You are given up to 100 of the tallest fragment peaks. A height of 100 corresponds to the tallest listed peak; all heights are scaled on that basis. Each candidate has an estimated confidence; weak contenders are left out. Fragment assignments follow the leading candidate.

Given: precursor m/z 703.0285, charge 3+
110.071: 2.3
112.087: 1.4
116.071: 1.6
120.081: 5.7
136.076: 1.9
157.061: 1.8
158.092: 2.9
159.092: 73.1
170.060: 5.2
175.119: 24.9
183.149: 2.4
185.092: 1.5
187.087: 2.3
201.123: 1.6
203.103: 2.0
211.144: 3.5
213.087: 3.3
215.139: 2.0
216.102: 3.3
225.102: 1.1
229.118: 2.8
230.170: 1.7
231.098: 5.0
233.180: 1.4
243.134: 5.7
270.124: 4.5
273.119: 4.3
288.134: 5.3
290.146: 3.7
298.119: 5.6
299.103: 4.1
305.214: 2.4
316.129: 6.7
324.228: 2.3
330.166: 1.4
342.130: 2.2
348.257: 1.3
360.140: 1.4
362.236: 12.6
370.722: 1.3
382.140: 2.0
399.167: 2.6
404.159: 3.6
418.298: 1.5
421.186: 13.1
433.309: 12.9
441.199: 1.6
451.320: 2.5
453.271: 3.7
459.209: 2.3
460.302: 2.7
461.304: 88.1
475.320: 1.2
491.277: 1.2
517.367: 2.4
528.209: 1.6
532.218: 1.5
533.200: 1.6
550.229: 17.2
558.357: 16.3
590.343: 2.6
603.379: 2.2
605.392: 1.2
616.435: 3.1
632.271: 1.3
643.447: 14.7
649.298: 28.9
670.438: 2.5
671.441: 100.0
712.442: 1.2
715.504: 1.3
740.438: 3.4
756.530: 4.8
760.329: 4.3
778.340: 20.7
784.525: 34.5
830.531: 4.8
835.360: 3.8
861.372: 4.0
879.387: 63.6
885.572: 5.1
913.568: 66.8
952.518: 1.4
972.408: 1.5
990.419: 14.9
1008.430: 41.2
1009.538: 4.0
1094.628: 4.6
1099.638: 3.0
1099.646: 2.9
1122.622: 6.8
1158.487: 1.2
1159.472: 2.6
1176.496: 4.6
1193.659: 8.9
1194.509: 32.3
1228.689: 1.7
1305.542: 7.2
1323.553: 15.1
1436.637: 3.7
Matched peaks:
mz,ion
175.12,y1
290.15,y2
421.19,y3
550.23,y4
649.30,y5
778.34,y6
879.39,y7
1008.43,y8
1194.51,y9
1323.55,y10
1436.64,y11
362.24,b1
461.30,b2
558.36,b3
671.44,b4
784.53,b5
913.57,b6
1099.65,b7
1228.69,b8
158.09,y1-NH3
273.12,y2-NH3
404.16,y3-NH3
532.22,y4-H2O
533.20,y4-NH3
632.27,y5-NH3
760.33,y6-H2O
861.37,y7-H2O
990.42,y8-H2O
1176.50,y9-H2O
1305.54,y10-H2O
433.31,a2
643.45,a4
756.53,a5
885.57,a6
183.15,int(PL-CO)
201.12,int(EV-CO)
203.10,int(ET-CO)
211.14,int(PL)
213.09,int(ET-H2O)
215.14,int(LE-CO)
229.12,int(EV)
231.10,int(ET)
243.13,int(LE)
288.13,int(EW-CO)
298.12,int(EW-H2O)
316.13,int(EW)
324.23,int(PLL)
330.17,int(TEV)
342.13,int(ETE-H2O)
360.14,int(ETE)
453.27,int(PLLE)
459.21,int(ETEV)
112.09,imm(R-NH3)
159.09,imm(W)
305.21,intact tag
Ranking:
  (tmtpro)-GVPLLEWETEVEMDR (prob. 99%)
Elemental formula: C87[13C]7H148N20[15N]2O30S
Monoisotopic mass: 2106.0628 Da
Share of listed intensity explained: 87%
Backbone bonds with an ion: 14 of 14
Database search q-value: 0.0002
Protein match: Chloride channel protein (Clcn6, A6IU39)
Protein positions: 585-599
Observed mass: 2106.064 Da
Order taken from the database: none

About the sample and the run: organism=Rattus norvegicus. Enzyme used for proteolysis: trypsin. Data acquired on Q Exactive HF.